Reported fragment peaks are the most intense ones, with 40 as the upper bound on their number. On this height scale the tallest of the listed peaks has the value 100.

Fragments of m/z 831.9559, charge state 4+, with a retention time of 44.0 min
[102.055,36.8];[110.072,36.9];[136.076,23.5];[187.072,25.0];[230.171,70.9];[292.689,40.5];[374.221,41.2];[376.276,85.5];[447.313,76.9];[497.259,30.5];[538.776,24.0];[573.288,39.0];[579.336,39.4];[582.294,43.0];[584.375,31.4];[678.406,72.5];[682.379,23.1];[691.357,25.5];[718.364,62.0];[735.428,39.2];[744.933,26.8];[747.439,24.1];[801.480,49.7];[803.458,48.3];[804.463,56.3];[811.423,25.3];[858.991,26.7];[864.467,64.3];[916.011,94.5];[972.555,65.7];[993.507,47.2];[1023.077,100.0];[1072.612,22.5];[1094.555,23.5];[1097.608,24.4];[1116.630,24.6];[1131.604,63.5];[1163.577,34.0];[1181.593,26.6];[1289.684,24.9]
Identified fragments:
- y1, 376.276
- y2, 447.313
- y3, 584.375
- y3^2+, 292.689
- y4, 747.439
- y4^2+, 374.221
- y8, 1131.604
- y9^2+, 744.933
- y10^2+, 801.480
- y11^2+, 858.991
- y12^2+, 916.011
- y13^2+, 972.555
- y14^2+, 1023.077
- y14^3+, 682.379
- y15^2+, 1072.612
- b3, 579.336
- b4, 678.406
- b5, 735.428
- b6, 864.467
- b7, 993.507
- b8, 1094.555
- b9, 1181.593
- b16^2+, 1097.608
- b20^2+, 1289.684
- b9-18, 1163.577
- internal GE, 187.072
- imm. E, 102.055
- imm. H, 110.072
- imm. Y, 136.076
- intact tag, 230.171
Candidate sequences:
1. (tmt)-SVYVGEETSVTLNDLK(tmt)PATDYHAK(tmt) 0.99
Modified residues: a TMT 6/10/11-plex tag on the N-terminus, a TMT 6/10/11-plex tag on K16 and a TMT 6/10/11-plex tag on K24
Chemical formula: C140[13C]12H241N32[15N]3O47
Calculated monoisotopic mass: 3323.7858 Da
Share of listed intensity explained: 78%
Bond coverage: 18 of 23
From protein: Fibronectin type III domain containing 3a (Fndc3a, A0A8I6AXU9)
Position in protein: 343-366
Protein's organism: Rattus norvegicus
Residues the ladder does not order: S1-Y3, P17-D20

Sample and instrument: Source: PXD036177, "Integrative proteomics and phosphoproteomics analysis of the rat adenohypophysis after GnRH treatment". Organism: Rattus norvegicus. Adenohypophysis lysed in 8 M urea, reduced, alkylated, trypsin digested, TMT labelled, high-pH reverse-phase fractionated, IMAC phosphopeptide enrichment; EASY-nLC 1200 nanoLC coupled to Q Exactive HF-X, DDA, MaxQuant. Sample conditions: material: adenohypophysis; multiplexed conditions: negative control and GnRH (gonadorelin) treated. The peptides result from digestion with trypsin. Fragmentation = HCD.